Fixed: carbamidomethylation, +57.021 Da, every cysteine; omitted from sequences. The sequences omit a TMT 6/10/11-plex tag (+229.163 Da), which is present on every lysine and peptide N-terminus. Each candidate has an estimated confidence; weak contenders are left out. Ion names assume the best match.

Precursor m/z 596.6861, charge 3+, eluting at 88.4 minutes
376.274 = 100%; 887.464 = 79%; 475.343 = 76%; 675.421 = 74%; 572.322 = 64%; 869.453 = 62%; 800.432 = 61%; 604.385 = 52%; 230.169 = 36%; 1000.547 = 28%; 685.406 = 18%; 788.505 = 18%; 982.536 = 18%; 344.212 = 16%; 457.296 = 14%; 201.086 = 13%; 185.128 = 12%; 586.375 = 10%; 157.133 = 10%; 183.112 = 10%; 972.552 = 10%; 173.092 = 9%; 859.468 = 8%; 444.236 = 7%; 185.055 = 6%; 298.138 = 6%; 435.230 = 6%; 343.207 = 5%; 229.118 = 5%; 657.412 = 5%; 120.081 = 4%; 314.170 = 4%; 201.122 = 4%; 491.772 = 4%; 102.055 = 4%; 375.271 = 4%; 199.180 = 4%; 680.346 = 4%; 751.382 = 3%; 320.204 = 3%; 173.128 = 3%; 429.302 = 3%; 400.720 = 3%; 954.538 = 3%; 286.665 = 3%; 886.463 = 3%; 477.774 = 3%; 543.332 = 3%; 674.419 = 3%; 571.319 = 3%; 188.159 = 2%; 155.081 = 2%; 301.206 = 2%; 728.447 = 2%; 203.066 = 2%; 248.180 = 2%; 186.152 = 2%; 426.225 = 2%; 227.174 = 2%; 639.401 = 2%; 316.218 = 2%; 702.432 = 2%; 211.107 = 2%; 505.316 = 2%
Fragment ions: y1 376.274, y2 475.343, y3 604.385, y4 675.421, y5 788.505, b1 344.212, b2 457.296, b3 572.322, b4 685.406, b5 800.432, b6 887.464, b7 1000.547, y3-18 586.375, y4-18 657.412, b6-18 869.453, b7-18 982.536, a1 316.218, a2 429.302, a6 859.468, a7 972.552, int(IA-28) 157.133, int(AE-28) 173.092, int(SI-28) 173.128, int(SI-18) 183.112, int(DS-18) 185.055, int(IA) 185.128, int(II-28) 199.180, int(AE) 201.086, int(SI) 201.122, int(DS) 203.066, int(II) 227.174, int(LD) 229.118, int(IAE) 314.170, imm(E) 102.055, tag ion 230.169
Possible identities:
* NLDLDSIIAEVK, probability 99%
Modifications: only the fixed ones | Calculated mass: 1787.0446 Da | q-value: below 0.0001 | Residues the ladder does not order: none

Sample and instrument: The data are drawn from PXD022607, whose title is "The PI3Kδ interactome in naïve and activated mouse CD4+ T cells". The sample is from Mus musculus. Sample details: material: CD4+ T cell blasts; extract: streptavidin affinity purification; mixed: p110δ-AviTag vs control pull-down, unstimulated vs TCR-stimulated. Proteolysis was carried out with trypsin. Note that the data were acquired on Q Exactive Plus with HCD fragmentation.